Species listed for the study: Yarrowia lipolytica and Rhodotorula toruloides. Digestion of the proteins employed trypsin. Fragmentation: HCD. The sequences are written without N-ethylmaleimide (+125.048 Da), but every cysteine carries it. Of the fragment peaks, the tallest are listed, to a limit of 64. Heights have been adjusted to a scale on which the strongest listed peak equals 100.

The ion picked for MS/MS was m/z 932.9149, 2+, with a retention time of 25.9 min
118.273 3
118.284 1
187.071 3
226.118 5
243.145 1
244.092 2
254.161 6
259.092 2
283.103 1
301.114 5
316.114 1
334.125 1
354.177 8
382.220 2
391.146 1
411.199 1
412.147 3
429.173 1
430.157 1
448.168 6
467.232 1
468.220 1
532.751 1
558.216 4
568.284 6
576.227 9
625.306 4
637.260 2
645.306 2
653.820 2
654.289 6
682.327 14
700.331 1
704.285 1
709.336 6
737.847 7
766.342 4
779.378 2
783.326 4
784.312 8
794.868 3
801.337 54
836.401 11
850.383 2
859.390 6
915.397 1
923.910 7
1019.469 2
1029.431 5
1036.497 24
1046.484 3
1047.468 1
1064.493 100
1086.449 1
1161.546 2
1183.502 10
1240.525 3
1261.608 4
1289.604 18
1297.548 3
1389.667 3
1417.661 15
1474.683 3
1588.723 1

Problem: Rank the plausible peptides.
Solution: RPQGEGGPGPMPQQGGGEE
Confidence in the match: 0.99

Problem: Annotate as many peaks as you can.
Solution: int GE 187.071 | int PQ 226.118 | int GEG 244.092 | b2 254.161 | y2-H2O 259.092 | int GEGG 301.114 | y3-H2O 316.114 | y3 334.125 | int PQQ 354.177 | b3 382.220 | y4 391.146 | int PQQG 411.199 | y5-H2O 430.157 | y5 448.168 | b10^2 467.232 | int PQQGG 468.220 | b11^2 532.751 | y6-H2O 558.216 | b5 568.284 | y6 576.227 | b6 625.306 | b13^2 645.306 | b7 682.327 | b14-H2O^2 700.331 | y7 704.285 | b14^2 709.336 | b15^2 737.847 | b8 779.378 | y8-H2O 783.326 | y8-NH3 784.312 | b17^2 794.868 | y8 801.337 | b9 836.401 | b18-H2O^2 850.383 | b18^2 859.390 | p-H2O^2 923.910 | y10 1029.431 | a11 1036.497 | b11-H2O 1046.484 | b11-NH3 1047.468 | b11 1064.493 | y11 1086.449 | b12 1161.546 | y12 1183.502 | y13 1240.525 | a13 1261.608 | b13 1289.604 | y14 1297.548 | a14 1389.667 | b14 1417.661 | b15 1474.683 | b17 1588.723